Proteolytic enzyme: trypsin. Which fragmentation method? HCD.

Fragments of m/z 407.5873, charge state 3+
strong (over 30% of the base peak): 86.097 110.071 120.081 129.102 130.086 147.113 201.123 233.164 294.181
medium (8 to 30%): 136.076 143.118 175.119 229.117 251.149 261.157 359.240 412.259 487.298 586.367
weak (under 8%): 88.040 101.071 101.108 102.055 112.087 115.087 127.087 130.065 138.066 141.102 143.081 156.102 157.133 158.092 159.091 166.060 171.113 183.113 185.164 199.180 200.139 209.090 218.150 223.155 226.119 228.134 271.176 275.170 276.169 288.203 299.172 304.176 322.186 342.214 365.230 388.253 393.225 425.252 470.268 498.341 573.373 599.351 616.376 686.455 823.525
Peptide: no peptide assigned
Precursor neutral mass: 1219.740 Da